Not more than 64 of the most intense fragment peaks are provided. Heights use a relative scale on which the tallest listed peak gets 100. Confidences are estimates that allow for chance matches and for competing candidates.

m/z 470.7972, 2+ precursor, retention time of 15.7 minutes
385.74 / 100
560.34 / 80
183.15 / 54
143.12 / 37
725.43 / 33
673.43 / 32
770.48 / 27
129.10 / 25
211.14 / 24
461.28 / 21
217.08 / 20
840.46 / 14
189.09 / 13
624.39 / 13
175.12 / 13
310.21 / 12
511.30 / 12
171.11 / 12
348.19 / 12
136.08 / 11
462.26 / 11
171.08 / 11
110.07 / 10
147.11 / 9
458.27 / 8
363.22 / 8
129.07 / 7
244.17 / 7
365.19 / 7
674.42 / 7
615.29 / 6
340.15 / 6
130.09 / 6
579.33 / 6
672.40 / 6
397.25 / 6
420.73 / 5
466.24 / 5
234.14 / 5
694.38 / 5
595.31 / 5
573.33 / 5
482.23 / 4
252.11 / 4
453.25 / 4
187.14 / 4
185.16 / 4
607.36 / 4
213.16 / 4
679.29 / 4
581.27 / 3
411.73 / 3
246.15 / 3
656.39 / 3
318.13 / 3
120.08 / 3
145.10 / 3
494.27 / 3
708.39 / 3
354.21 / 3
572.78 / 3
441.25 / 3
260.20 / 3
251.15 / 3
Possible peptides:
* AVPIVINSK (firm, 99%)
Mods: none; Calculated mass: 939.5753 Da; Precursor mass error: +4.8 ppm; Explained intensity: 59%; Bonds covered: 7 of 8; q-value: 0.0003; Protein match: Gamma-glutamyl phosphate reductase (proA, A0A8S0WG84)
Peak annotations:
385.74 / 100 [y7++]
560.34 / 80 [y5]
183.15 / 54 [internal PI-CO]
143.12 / 37 [a2]
725.43 / 33 [n/a]
673.43 / 32 [y6]
770.48 / 27 [y7]
129.10 / 25 [y1-H2O]
211.14 / 24 [internal PI]
461.28 / 21 [y4]
217.08 / 20 [n/a]
840.46 / 14 [n/a]
189.09 / 13 [n/a]
624.39 / 13 [n/a]
175.12 / 13 [n/a]
310.21 / 12 [internal VPI]
511.30 / 12 [n/a]
171.11 / 12 [b2]
348.19 / 12 [y3]
136.08 / 11 [n/a]
462.26 / 11 [n/a]
171.08 / 11 [n/a]
110.07 / 10 [n/a]
147.11 / 9 [y1]
458.27 / 8 [n/a]
363.22 / 8 [n/a]
129.07 / 7 [n/a]
244.17 / 7 [n/a]
365.19 / 7 [n/a]
674.42 / 7 [n/a]
615.29 / 6 [n/a]
340.15 / 6 [n/a]
130.09 / 6 [y1-NH3]
579.33 / 6 [n/a]
672.40 / 6 [n/a]
397.25 / 6 [n/a]
420.73 / 5 [n/a]
466.24 / 5 [n/a]
234.14 / 5 [y2]
694.38 / 5 [n/a]
595.31 / 5 [n/a]
573.33 / 5 [n/a]
482.23 / 4 [n/a]
252.11 / 4 [n/a]
453.25 / 4 [n/a]
187.14 / 4 [n/a]
185.16 / 4 [internal IV-CO]
607.36 / 4 [n/a]
213.16 / 4 [internal IV]
679.29 / 4 [n/a]
581.27 / 3 [n/a]
411.73 / 3 [n/a]
246.15 / 3 [n/a]
656.39 / 3 [n/a]
318.13 / 3 [n/a]
120.08 / 3 [n/a]
145.10 / 3 [n/a]
494.27 / 3 [n/a]
708.39 / 3 [n/a]
354.21 / 3 [n/a]
572.78 / 3 [n/a]
441.25 / 3 [n/a]
260.20 / 3 [n/a]
251.15 / 3 [n/a]

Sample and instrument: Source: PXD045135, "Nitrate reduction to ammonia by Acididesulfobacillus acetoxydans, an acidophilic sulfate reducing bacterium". The sample under study is from Acididesulfobacillus acetoxydans. Proteins were proteolysed with trypsin. Mass spectrometer: Orbitrap Exploris 480. Fragmentation method: HCD.